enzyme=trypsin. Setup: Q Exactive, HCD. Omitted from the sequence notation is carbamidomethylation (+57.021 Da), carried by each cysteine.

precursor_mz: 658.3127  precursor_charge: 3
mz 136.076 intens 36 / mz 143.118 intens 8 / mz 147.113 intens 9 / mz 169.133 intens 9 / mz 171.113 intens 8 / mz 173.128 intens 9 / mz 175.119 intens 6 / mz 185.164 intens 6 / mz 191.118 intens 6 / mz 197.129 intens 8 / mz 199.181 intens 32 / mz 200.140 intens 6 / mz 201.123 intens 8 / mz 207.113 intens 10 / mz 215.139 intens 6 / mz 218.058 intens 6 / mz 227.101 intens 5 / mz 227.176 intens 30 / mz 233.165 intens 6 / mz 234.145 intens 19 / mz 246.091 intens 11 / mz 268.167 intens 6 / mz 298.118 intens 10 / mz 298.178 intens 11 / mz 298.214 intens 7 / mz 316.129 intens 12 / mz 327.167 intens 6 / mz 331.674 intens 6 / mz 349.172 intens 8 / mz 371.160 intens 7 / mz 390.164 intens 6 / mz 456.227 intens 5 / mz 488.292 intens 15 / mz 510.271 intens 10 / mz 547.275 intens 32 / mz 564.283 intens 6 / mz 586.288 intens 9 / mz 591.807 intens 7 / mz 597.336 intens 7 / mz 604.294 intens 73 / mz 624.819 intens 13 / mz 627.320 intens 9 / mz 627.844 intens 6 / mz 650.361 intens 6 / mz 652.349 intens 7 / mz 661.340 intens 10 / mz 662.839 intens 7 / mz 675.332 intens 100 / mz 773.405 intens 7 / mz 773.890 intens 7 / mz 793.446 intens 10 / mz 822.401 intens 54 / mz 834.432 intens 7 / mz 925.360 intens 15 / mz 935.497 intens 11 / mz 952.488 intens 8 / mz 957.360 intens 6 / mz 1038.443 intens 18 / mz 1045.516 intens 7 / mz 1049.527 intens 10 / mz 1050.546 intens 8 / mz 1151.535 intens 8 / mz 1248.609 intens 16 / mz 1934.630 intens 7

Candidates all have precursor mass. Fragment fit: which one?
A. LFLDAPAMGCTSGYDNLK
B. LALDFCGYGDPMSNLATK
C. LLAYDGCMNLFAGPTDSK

The answer is C.

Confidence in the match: 99%
Ions assigned: 675.332: y(7); 604.294: y(6); 822.401: y(8); 136.076: immonium Y; 547.275: y(5); 199.181: a(2); 227.176: b(2); 234.145: y(2); 1038.443: b(9); 246.091: internal-MN; 1049.527: y(10); 147.113: y(1); 586.288: y(6)-18; 349.172: y(3); 1151.535: b(10); 298.214: b(3); 218.058: internal-GC; 327.167: internal-AGPT